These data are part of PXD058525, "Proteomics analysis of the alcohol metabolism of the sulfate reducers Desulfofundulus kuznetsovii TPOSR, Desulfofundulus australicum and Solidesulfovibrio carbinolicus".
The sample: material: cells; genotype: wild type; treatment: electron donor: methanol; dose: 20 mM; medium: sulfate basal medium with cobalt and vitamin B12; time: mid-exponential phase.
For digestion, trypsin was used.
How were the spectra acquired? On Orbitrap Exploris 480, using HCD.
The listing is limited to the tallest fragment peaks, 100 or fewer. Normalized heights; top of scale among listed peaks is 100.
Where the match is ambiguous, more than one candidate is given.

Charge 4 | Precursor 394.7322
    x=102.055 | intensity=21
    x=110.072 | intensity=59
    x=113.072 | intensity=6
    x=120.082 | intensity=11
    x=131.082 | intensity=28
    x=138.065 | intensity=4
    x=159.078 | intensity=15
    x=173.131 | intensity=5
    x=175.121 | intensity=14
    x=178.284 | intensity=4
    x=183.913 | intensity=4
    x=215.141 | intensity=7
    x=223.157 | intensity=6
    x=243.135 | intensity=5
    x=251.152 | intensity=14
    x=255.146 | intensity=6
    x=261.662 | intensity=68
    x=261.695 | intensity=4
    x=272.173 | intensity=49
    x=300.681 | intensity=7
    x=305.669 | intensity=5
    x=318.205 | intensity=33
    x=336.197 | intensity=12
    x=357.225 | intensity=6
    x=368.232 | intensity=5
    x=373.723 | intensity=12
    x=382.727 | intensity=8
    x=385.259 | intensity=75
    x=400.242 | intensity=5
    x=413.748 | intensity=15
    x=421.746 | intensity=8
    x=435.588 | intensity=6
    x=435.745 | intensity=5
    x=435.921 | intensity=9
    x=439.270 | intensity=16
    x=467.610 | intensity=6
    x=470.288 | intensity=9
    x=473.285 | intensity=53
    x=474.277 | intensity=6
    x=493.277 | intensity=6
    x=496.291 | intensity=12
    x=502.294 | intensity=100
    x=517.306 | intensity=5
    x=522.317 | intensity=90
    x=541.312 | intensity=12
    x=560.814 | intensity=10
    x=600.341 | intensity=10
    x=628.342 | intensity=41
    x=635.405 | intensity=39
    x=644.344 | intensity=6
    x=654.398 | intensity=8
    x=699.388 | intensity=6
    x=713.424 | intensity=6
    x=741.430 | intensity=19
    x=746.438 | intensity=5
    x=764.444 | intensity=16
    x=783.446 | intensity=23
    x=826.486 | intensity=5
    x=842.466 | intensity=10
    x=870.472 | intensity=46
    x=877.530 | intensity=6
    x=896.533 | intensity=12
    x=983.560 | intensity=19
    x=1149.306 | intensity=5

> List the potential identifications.
ASLRDGVLELHLPR (prob. 0.99)

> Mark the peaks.
502.294 y13^3, 522.317 y4, 385.259 y3, 261.662 y4^2, 110.072 imm. H, 473.285 y12^3, 272.173 y2, 635.405 y5, 318.205 y5^2, 131.082 a2, 102.055 imm. E, 439.270 y7^2, 764.444 y6, 159.078 b2, 251.152 internal LH, 175.121 y1, 373.723 y6-H2O^2, 435.921 b12^3 13C, 382.727 y6^2, 215.141 internal LE-CO, 435.588 b12^3, 699.388 b7, 255.146 y2-NH3, 223.157 internal LH-CO, 877.530 y7, 357.225 internal SLR, 493.277 internal LELH, 243.135 internal LE, 368.232 y3-NH3, 746.438 y6-H2O

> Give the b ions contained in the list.
b2, b7 and b12.

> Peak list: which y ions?
y1, y2, y3, y4, y5, y6, y7, y12 and y13.